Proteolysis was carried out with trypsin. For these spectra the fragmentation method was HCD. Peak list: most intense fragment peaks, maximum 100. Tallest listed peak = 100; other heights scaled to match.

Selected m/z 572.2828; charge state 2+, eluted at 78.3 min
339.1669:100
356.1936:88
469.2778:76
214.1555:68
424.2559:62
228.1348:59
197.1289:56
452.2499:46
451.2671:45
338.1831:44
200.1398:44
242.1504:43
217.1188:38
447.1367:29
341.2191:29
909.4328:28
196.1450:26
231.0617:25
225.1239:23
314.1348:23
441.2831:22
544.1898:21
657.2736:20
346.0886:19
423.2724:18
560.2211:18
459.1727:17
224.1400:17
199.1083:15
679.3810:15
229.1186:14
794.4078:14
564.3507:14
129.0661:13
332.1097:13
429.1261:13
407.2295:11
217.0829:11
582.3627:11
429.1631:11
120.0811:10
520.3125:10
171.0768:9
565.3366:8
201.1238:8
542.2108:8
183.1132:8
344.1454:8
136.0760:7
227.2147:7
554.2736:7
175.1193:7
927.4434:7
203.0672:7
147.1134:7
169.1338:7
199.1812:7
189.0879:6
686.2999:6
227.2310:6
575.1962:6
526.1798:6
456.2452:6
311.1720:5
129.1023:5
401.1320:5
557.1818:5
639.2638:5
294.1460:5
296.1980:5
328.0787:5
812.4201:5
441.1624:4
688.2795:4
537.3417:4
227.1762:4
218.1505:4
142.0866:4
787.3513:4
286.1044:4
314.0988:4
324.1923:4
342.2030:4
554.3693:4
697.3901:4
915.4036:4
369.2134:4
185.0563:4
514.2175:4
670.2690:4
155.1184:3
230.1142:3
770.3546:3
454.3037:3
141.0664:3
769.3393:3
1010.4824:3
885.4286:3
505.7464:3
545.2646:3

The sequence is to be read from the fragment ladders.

At charge 2+, a precursor m/z of 572.2828 gives a neutral mass of 1142.551 Da.

b ladder from the N-terminus, baseline proton = 1.007:
b2 242.1504: +241.1431 = maybe L/I + Q; order not shown
b3 356.1936: +114.0432 = N
b4 469.2778: +113.0842 = L/I
b5 582.3627: +113.0849 = L/I
b6 697.3901: +115.0274 = D
b7 812.4201: +115.0300 = D
b8 927.4434: +115.0233 = D
Interval from the last b ion to the full peptide (MH+ less H2O): 198.10 = maybe P + T; order not shown

Reading, N- to C-terminus: <gap 241.1431>NLLDDD<gap 198.10> (unresolved stretches are given as masses). I and L are not distinguished.

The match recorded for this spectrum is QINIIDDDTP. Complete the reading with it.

- QI: calculated 241.143, observed 241.1431
- TP: calculated 198.100, observed 198.10
The whole peptide comes to 1142.546 Da, against 1142.551 measured.

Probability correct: 99%
What each peak is:
189.0879 internal DT-CO
199.1083 y2-H2O
199.1812 internal II-CO
200.1398 internal IN-CO
201.1238 internal ID-CO
203.0672 internal DD-CO
214.1555 a2
217.0829 internal DT
217.1188 y2
224.1400 b2-H2O
225.1239 b2-NH3
227.1762 internal II
228.1348 internal IN
229.1186 internal ID
231.0617 internal DD
242.1504 b2
314.0988 internal DDT-H2O
314.1348 y3-H2O
332.1097 internal DDT
338.1831 b3-H2O
339.1669 b3-NH3
341.2191 internal INI
342.2030 internal IID
344.1454 internal IDD
346.0886 internal DDD
356.1936 b3
429.1631 y4-H2O
441.2831 a4
447.1367 internal DDDT
451.2671 b4-H2O
452.2499 b4-NH3
454.3037 internal INII
456.2452 internal NIID
459.1727 internal IDDD
469.2778 b4
544.1898 y5-H2O
554.3693 a5
564.3507 b5-H2O
565.3366 b5-NH3
582.3627 b5
657.2736 y6-H2O
679.3810 b6-H2O
697.3901 b6
770.3546 y7-H2O
794.4078 b7-H2O
812.4201 b7
909.4328 b8-H2O
927.4434 b8
1010.4824 b9-H2O